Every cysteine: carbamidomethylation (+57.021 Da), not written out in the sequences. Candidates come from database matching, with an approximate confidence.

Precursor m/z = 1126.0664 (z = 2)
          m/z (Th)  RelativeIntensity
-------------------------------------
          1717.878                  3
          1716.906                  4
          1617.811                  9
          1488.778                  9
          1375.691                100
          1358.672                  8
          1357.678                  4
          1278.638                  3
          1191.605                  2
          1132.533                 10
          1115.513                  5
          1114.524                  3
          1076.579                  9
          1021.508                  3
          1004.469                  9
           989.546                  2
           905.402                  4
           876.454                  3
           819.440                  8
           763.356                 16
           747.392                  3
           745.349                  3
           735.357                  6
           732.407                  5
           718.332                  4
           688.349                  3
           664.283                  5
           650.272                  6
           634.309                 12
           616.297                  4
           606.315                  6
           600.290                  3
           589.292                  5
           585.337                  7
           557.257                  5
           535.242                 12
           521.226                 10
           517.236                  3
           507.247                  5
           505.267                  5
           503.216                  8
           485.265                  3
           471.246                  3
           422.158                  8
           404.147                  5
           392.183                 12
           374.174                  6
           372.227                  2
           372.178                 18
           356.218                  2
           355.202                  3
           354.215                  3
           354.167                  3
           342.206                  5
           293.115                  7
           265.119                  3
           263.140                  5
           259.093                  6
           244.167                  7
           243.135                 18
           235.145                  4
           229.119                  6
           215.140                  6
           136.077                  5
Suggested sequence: LEEYVEIPSDSGISFNVQPK
Match confidence: almost certain
Competing matches: none
Mass error: +5.6 ppm
Intensity explained: 82%
Cleavages seen: 15 of 19
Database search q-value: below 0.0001
Observed mass: 2250.118 Da
Peak identities: [(136.077, "imm. Y"), (215.140, "a2"), (229.119, "internal-VE"), (235.145, "internal-YV-CO"), (243.135, "b2"), (244.167, "y2"), (259.093, "internal-EE"), (263.140, "internal-YV"), (265.119, "internal-EY-CO"), (293.115, "internal-EY"), (342.206, "internal-VEI"), (354.167, "b3-H2O"), (354.215, "y3-H2O"), (355.202, "y3-NH3"), (372.178, "b3"), (372.227, "y3"), (374.174, "internal-EYV-H2O"), (392.183, "internal-EYV"), (404.147, "internal-EEY-H2O"), (422.158, "internal-EEY"), (505.267, "internal-YVEI"), (507.247, "a4"), (517.236, "b4-H2O"), (521.226, "internal-EEYV"), (535.242, "b4"), (557.257, "internal-PSDSGI"), (585.337, "y5"), (606.315, "a5"), (616.297, "b5-H2O"), (634.309, "b5"), (688.349, "y13(2+)"), (732.407, "y6"), (735.357, "a6"), (745.349, "b6-H2O"), (763.356, "b6"), (819.440, "y7"), (989.546, "y9"), (1076.579, "y10"), (1191.605, "y11"), (1278.638, "y12"), (1357.678, "y13-H2O"), (1358.672, "y13-NH3"), (1375.691, "y13"), (1488.778, "y14"), (1617.811, "y15")]

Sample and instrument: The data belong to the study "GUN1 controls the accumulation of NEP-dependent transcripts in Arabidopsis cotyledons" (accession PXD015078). Species: Arabidopsis thaliana. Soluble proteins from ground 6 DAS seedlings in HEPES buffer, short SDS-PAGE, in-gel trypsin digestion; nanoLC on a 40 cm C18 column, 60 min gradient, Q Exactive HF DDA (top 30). Recorded for this sample: strain: Col-0; genotype: wild type; material: seedlings (cotyledons); treatment: none (no lincomycin); time: 6 days after sowing; extract: soluble protein fraction. For digestion, trypsin was used.